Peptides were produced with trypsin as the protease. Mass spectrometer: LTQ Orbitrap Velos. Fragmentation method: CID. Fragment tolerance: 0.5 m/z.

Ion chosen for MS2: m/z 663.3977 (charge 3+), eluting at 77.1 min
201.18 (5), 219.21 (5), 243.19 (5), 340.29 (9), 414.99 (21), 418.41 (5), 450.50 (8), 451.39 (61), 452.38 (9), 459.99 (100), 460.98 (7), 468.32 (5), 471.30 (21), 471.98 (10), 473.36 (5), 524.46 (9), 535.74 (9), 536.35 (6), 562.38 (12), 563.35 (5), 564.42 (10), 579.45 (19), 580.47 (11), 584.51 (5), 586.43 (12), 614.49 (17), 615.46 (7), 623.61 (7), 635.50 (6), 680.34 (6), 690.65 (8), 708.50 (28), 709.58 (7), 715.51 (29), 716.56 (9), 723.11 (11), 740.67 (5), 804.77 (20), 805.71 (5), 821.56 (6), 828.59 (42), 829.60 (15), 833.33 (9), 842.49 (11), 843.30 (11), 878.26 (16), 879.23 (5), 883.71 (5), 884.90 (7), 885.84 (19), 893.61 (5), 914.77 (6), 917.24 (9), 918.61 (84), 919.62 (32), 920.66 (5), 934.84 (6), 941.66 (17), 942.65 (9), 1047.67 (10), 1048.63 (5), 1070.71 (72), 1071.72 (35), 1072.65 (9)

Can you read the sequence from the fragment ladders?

The 3+ precursor at m/z 663.3977 corresponds to a neutral mass of 1987.171 Da.

Starting from water plus a proton (19.018), the y series reads from the C-terminus:
y1 451.39: +432.37 = K(+304.21)
y2 579.45: +128.06 = Q
y3 708.50: +129.05 = E
y4 821.56: +113.06 = L/I
y5 918.61: +97.05 = P
y6 1047.67: +129.06 = E
What remains between the final y ion and the whole peptide (MH+)? 940.51 = an open gap

b-ion series, N-terminus onward, starting at 1.007 (a proton):
b2 473.36: +472.35 = maybe A + P, after taking off the terminal +304.21; order not shown
b3 586.43: +113.07 = L/I
b4 715.51: +129.08 = E
b5 828.59: +113.08 = L/I
b6 941.66: +113.07 = L/I
b7 1070.71: +129.05 = E

Together the steps give [gap 472.35]LELLEPLEQK(+304.21), with each open stretch written as its mass. L is written for L/I.

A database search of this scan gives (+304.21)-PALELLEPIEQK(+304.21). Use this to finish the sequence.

The gap of 472.35 is (+304.21)-PA, calculated 472.295.
The whole peptide comes to 1987.182 Da, against 1987.171 measured.

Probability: 99%
Explained peaks: b5(2+) at 414.99, y1 at 451.39, y1 M+1 at 452.38, y5(2+) at 459.99, b6(2+) at 471.30, b2 at 473.36, y6(2+) at 524.46, y2-NH3 at 562.38, y2-NH3 M+1 at 563.35, y2 at 579.45, b8(2+) at 584.51, b3 at 586.43, y3 at 708.50, y3 M+1 at 709.58, b4 at 715.51, b4 M+1 at 716.56, y4 at 821.56, b5 at 828.59, b5 M+1 at 829.60, y5 at 918.61, y5 M+1 at 919.62, b6 at 941.66, b6 M+1 at 942.65, y6 at 1047.67, y6 M+1 at 1048.63, b7 at 1070.71, b7 M+1 at 1071.72